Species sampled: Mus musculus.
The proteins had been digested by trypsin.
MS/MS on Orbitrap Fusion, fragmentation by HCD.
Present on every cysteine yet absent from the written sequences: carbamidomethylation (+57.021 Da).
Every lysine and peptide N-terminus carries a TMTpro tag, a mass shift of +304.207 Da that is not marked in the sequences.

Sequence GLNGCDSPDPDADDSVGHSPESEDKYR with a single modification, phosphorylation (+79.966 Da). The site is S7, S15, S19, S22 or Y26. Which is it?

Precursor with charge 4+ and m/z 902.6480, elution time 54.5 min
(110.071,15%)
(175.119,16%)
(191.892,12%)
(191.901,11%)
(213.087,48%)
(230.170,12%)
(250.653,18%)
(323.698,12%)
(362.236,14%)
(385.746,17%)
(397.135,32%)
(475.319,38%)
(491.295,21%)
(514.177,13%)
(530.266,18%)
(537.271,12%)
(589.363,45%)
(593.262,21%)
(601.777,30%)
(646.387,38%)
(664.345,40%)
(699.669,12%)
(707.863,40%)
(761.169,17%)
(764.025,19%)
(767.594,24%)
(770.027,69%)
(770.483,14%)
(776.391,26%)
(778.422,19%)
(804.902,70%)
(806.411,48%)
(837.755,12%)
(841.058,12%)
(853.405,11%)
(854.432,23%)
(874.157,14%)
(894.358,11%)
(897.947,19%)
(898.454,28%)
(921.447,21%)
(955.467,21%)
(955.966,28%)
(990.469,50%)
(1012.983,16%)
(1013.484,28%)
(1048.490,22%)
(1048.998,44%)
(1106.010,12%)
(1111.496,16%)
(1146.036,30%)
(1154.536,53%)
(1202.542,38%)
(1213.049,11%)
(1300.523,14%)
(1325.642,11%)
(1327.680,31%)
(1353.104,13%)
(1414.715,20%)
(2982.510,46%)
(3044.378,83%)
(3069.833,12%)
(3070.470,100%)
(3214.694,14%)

The modified residue is S7: GLNGCDS[+79.9663]PDPDADDSVGHSPESEDKYR. For y18^3+ at 770.027, y16^2+ at 1048.490 and y18^2+ at 1154.536, S7 gives a match and placement on S15 gives none. Putting the modification on S7 matches y18^3+ at 770.027, y11^2+ at 804.902 and y18^2+ at 1154.536; putting it on S19 does not. y18^3+ at 770.027, y11^2+ at 804.902 and y18^2+ at 1154.536: consistent with S7, not with S22.

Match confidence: very high, 99%
Matched peaks:
m/z 804.902: y11^2+
m/z 770.027: y18^3+
m/z 1154.536: y18^2+
m/z 990.469: b7-H3PO4
m/z 806.411: b5
m/z 213.087: PD internal
m/z 589.363: b3
m/z 1048.998: y16^2+ iso1
m/z 707.863: y9^2+
m/z 664.345: y8^2+
m/z 1202.542: b9-H3PO4
m/z 475.319: b2
m/z 646.387: b4
m/z 1327.680: y8
m/z 1013.484: y15^2+ iso1
m/z 955.966: y14^2+ iso1
m/z 898.454: y13^2+ iso1
m/z 776.391: y10^2+
m/z 854.432: y12^2+
m/z 1048.490: y16^2+
m/z 955.467: y14^2+
m/z 921.447: b6
m/z 1414.715: y9
m/z 778.422: a5
m/z 897.947: y13^2+
m/z 385.746: y3^2+
m/z 175.119: y1
m/z 1012.983: y15^2+
m/z 110.071: immonium H
m/z 362.236: b1
m/z 1300.523: b9
m/z 770.483: y3
m/z 514.177: PDADD internal
m/z 1106.010: y17^2+